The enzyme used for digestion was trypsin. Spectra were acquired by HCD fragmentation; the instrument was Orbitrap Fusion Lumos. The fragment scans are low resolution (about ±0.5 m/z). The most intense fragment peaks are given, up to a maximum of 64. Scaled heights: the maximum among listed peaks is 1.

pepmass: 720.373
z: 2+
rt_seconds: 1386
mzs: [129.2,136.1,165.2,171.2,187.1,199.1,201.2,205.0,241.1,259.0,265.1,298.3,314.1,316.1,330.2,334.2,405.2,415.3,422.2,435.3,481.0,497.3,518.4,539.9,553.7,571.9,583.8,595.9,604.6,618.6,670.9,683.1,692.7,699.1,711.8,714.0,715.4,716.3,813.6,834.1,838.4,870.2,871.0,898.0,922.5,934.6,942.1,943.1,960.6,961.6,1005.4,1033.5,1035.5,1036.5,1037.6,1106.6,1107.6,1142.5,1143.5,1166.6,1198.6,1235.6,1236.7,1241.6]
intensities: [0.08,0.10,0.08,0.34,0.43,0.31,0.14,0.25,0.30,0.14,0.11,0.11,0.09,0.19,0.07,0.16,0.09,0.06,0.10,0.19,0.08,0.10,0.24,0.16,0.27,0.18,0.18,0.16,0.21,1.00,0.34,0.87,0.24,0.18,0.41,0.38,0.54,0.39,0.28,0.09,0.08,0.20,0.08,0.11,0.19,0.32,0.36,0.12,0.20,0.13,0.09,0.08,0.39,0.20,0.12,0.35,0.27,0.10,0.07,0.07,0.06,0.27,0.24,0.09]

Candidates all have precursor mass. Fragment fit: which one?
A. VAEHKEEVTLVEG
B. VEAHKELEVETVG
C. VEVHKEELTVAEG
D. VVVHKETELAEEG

D, sequence VVVHKETELAEEG. b and y ions that find a matching peak: 8 for A, 5 for B, 5 for C and 20 for D.

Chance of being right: 99%
Fragment annotation: 171.2 a2 | 199.1 b2 | 205.0 y2 | 298.3 b3 | 316.1 y3-H2O | 334.2 y3 | 405.2 y4 | 435.3 b4 | 571.9 y10 2+ | 618.6 b11 2+ | 670.9 y12 2+ | 683.1 b12 2+ | 711.8 p-H2O 2+ | 922.5 b8 | 1005.4 y9 | 1035.5 b9 | 1036.5 b9 13C | 1106.6 b10 | 1107.6 b10 13C | 1142.5 y10 | 1143.5 y10 13C | 1235.6 b11 | 1236.7 b11 13C | 1241.6 y11